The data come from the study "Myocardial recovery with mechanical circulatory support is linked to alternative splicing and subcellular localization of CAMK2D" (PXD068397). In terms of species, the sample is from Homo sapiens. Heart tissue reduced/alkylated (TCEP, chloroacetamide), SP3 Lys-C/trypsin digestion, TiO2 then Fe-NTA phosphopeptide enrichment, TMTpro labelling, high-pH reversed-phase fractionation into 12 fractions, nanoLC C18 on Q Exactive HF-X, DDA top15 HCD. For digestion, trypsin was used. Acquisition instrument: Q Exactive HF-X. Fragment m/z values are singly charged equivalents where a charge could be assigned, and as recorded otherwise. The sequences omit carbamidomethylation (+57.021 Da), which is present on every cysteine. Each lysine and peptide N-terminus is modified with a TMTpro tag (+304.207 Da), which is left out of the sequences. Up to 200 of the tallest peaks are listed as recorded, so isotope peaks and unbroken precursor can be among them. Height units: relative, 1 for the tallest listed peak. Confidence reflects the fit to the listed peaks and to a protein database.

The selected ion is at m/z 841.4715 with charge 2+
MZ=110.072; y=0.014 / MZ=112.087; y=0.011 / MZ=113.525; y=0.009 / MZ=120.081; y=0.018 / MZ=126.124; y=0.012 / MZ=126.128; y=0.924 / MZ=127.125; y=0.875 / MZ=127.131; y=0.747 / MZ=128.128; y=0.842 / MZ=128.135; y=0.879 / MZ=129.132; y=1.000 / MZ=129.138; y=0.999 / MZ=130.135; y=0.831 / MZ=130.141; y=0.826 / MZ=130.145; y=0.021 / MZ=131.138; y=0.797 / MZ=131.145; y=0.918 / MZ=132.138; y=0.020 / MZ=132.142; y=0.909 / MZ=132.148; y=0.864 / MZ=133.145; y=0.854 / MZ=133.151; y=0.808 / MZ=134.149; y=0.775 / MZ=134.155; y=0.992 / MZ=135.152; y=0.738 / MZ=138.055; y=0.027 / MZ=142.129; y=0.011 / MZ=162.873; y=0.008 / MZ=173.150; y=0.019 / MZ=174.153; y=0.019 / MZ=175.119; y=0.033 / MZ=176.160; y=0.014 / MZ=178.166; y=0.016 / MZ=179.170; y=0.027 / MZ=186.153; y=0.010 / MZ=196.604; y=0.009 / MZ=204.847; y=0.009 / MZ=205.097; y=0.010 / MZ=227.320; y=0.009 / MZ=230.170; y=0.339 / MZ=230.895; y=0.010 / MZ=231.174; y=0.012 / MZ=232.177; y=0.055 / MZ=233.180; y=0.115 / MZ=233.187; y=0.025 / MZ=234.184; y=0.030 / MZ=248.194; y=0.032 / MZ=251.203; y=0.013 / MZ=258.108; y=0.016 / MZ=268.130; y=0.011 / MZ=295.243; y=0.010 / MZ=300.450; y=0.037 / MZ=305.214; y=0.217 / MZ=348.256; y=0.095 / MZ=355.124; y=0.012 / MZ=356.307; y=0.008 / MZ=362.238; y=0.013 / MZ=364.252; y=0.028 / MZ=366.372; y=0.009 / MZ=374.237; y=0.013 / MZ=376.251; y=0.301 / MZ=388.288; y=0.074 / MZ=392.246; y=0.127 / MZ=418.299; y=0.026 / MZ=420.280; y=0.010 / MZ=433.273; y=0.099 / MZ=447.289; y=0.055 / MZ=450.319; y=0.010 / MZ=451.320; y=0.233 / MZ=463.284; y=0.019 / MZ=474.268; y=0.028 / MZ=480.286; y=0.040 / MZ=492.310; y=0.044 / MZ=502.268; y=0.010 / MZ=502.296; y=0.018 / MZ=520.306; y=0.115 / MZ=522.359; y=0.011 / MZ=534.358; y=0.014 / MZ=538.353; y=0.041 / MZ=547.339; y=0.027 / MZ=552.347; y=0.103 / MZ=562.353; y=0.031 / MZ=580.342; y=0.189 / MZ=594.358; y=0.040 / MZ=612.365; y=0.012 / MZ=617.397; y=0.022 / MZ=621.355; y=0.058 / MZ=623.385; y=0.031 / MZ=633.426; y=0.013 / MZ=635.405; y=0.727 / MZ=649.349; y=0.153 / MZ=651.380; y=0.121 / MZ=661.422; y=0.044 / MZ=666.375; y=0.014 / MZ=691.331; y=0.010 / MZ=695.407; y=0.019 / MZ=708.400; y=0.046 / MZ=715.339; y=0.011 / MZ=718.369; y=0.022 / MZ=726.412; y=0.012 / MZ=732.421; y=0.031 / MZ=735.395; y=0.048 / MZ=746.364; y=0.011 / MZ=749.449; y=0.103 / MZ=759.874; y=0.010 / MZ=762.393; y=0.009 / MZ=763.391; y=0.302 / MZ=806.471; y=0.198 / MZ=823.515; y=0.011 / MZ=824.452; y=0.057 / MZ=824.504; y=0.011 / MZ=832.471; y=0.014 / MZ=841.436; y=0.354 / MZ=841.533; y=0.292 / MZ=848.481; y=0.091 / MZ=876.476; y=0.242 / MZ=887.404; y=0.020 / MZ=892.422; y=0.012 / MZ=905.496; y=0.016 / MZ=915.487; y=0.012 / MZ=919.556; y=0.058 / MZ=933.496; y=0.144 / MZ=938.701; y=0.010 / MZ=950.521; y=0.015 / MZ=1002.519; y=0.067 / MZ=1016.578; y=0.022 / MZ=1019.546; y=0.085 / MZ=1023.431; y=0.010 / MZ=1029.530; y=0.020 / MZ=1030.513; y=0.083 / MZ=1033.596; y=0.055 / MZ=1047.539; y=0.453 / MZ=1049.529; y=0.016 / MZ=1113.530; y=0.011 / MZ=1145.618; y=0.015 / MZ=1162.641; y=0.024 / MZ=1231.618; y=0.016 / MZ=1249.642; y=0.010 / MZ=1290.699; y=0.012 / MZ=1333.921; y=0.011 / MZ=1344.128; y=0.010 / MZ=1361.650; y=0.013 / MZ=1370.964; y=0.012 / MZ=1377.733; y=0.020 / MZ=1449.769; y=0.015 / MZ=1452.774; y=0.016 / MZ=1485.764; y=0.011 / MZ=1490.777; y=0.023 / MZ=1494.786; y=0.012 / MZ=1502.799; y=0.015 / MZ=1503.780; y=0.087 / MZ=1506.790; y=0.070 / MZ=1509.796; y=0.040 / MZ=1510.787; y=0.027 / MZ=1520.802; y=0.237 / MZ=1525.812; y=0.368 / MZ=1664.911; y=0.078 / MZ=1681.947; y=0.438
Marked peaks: y1 +K (451.320) | y2 +S (538.353) | y3 +P (635.405) | y4 +N (749.449) | y5 +G (806.471) | y6 +L (919.556) | y7 +N (1033.596) | y8 +E (1162.641) | y9 +Q (1290.699) | b1 +S (392.246) | b2 +Q (520.306) | b3 +E (649.349) | b4 +N (763.391) | b5 +L (876.476) | b6 +G (933.496) | b7 +N (1047.539) | b9 +PS (1231.618) | y3-H2O (617.397) | y4-NH3 (732.421) | y7-NH3 (1016.578) | y8-NH3 (1145.618) | b2-H2O (502.296) | b4-NH3 (746.364) | b6-H2O (915.487) | b7-H2O (1029.530) | b7-NH3 (1030.513) | a1 (364.252) | a2 (492.310) | a3 (621.355) | a4 (735.395) | a5 (848.481) | a7 (1019.546) | precursor-H2O++ (832.471) | precursor (1681.947) | QE internal (258.108) | intact tag (305.214) | reporter (126.124) | reporter (126.128) | reporter (127.125) | reporter (127.131) | reporter (128.128) | reporter (128.135) | reporter (129.132) | reporter (129.138) | reporter (130.135) | reporter (130.141) | reporter (130.145) | reporter (131.138) | reporter (131.145) | reporter (132.138) | reporter (132.142) | reporter (132.148) | reporter (133.145) | reporter (133.151) | reporter (134.149) | reporter (134.155) | reporter (135.152)
Peptide matches:
- SQENLGNPSK (99%)
Elemental formula: C59[13C]14H122N16[15N]4O24
Theoretical neutral mass: 1680.9292 Da
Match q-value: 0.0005
Protein: Protein FAM234A (FAM234A, Q9H0X4)
Position in protein: 21-30
Protein's organism: Homo sapiens
Measured neutral mass: 1680.928 Da
Residues whose order the peaks leave open: none